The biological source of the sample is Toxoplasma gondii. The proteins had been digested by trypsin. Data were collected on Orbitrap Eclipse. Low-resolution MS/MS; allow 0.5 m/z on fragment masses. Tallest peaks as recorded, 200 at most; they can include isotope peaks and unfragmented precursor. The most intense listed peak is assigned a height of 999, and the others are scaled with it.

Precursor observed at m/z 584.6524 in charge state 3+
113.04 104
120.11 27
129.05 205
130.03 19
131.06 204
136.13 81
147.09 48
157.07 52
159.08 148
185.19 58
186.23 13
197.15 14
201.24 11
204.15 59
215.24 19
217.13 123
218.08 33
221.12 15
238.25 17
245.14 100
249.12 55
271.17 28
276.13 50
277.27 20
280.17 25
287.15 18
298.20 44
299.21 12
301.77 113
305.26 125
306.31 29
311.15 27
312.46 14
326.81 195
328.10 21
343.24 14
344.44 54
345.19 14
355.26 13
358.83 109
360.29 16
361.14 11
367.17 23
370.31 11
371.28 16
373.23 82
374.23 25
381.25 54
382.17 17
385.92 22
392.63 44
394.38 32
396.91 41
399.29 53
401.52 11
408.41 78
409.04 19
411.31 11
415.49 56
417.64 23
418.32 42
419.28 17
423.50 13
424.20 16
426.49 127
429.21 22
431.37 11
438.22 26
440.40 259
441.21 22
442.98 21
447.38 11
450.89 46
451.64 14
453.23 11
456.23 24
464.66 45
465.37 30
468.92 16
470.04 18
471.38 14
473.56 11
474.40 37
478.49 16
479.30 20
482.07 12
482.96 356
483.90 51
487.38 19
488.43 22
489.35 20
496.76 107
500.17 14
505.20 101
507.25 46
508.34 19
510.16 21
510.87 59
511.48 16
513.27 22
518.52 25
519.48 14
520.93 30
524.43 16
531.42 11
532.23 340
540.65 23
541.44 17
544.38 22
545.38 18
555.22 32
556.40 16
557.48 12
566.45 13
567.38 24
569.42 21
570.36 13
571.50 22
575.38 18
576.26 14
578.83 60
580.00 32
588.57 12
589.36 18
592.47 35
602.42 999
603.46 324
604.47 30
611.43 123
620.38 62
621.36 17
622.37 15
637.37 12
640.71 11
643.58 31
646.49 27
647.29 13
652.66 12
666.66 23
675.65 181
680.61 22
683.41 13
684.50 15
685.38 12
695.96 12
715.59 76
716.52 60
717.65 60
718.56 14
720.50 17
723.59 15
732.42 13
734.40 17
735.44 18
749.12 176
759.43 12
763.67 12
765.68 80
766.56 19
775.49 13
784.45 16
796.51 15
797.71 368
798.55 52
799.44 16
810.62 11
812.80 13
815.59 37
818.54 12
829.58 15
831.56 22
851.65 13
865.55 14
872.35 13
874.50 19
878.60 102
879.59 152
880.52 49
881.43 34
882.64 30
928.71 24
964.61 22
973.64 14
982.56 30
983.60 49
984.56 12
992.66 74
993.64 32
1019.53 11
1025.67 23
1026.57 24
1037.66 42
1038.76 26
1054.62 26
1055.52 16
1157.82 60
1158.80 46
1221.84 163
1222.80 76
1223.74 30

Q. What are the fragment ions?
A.
y1 +K: 147.09
y2 +G: 204.15
y3 +T: 305.26
y4 +I: 418.32
y5 +S: 505.20
y6 +P: 602.42
y6(2+): 301.77
y8 +YI: 878.60
y9 +M(ox): 1025.67
y11 +PV: 1221.84
y12(2+) +K: 675.65
y13(2+) +F: 749.12
y14(2+) +P: 797.71
y14(3+): 532.23
b2 +GT: 159.08
b9: 1037.66
a2: 131.06
y1-H2O or b3(2+): 129.05
y11(2+) or b6-NH3: 611.43
imm. F: 120.11
imm. Y: 136.13
y6 iso1: 603.46
b9 iso1: 1038.76
y11 iso1: 1222.80

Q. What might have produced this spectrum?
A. GTPFKPVM(ox)YIPSITGK 0.99

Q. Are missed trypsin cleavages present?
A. It has none.